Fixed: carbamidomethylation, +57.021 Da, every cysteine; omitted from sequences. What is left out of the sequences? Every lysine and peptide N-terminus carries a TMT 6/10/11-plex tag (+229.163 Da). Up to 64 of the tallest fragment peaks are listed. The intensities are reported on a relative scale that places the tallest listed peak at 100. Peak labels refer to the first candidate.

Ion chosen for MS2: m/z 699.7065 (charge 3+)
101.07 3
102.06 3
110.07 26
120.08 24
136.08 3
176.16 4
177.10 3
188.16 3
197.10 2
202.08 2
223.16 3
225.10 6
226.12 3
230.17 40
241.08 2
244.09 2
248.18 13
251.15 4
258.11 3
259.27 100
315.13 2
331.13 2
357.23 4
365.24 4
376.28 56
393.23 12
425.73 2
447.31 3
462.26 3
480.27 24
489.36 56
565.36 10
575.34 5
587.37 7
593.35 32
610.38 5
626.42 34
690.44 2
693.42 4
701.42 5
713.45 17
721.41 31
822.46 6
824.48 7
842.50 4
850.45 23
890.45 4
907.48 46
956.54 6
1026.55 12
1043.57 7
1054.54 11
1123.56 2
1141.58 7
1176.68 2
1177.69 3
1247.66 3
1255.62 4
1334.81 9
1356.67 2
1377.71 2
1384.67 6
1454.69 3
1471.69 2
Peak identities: 376.28 -> y1+ +K | 489.36 -> y2+ +L | 626.42 -> y3+ +H | 713.45 -> y4+ +S | 357.23 -> y4++ | 842.50 -> y5+ +E | 956.54 -> y6+ +N | 1043.57 -> y7+ +S | 1247.66 -> y9+ +GF | 393.23 -> b1+ +Y | 480.27 -> b2+ +S | 593.35 -> b3+ +I | 721.41 -> b4+ +Q | 850.45 -> b5+ +E | 907.48 -> b6+ +G | 1054.54 -> b7+ +F | 1141.58 -> b8+ +S | 1255.62 -> b9+ +N | 1384.67 -> b10+ +E | 1471.69 -> b11+ +S | 824.48 -> y5-H2O+ | 1026.55 -> y7-NH3+ | 462.26 -> b2-H2O+ | 575.34 -> b3-H2O+ | 890.45 -> b6-NH3+ | 1123.56 -> b8-H2O+ | 365.24 -> a1+ | 565.36 -> a3+ | 693.42 -> a4+ | 822.46 -> a5+ | 1356.67 -> a10+ | 197.10 -> SH-CO internal | 202.08 -> SN internal | 223.16 -> HL-CO internal | 225.10 -> SH internal | 244.09 -> NE internal | 251.15 -> HL internal | 258.11 -> QE internal | 315.13 -> QEG internal | 331.13 -> SNE internal | 101.07 -> Imm-Q | 102.06 -> Imm-E | 110.07 -> Imm-H | 120.08 -> Imm-F | 136.08 -> Imm-Y | 230.17 -> cleaved tag
Candidates, best first: {"YSIQEGFSNESHLK": "99%"}
PTMs: only the fixed ones
Calculated mass: 2096.0944 Da
Backbone bonds with an ion: 13 of 13
Protein: LOG family protein YvdD (yvdD, O06986)
Residues: 148-161
Taxon: Bacillus subtilis
Neutral mass: 2096.098 Da
Residues the ladder does not order: none

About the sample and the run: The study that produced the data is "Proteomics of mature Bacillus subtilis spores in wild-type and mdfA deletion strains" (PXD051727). Species sampled: Bacillus subtilis PY79. Sample conditions: strain: PY79; material: mature spores; extract: high pH reversed-phase peptide fraction; fraction: 4. Proteins were subjected to digestion with trypsin. Analysis was carried out on Orbitrap Fusion.